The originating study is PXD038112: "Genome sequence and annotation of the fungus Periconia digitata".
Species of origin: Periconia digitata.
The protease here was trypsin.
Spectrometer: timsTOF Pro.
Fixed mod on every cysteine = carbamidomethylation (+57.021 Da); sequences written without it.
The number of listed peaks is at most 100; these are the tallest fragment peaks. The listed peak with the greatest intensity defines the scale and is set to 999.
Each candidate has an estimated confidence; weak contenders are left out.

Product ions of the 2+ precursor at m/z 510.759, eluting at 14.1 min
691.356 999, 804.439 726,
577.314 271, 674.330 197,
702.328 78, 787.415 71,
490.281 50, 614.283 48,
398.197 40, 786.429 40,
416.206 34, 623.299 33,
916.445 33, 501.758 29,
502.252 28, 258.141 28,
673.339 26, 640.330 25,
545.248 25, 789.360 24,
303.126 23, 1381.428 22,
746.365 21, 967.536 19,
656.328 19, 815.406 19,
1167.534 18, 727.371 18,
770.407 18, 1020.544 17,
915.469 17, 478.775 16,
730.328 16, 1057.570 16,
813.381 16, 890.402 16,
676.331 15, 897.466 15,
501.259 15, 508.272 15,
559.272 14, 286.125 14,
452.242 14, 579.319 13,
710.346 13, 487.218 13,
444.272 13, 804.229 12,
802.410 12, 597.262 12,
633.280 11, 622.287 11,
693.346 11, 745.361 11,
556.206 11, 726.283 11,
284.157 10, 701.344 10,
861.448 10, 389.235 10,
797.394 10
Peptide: DTINSTLEK [0.99]
PTMs: none
Monoisotopic mass: 1019.5135 Da
Intensity explained: 73%
Backbone bonds with an ion: 6 of 8
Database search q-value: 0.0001
Residues whose order the peaks leave open: D1-T2, E8-K9
Fragment ions:
y2-18: 258.141
internal NST: 303.126
y3: 389.235
y4: 490.281
precursor-18^2: 501.758
y5: 577.314
y6-18: 673.339
y6-17: 674.330
y6: 691.356
b7: 745.361
y7-18: 786.429
y7-17: 787.415
y7: 804.439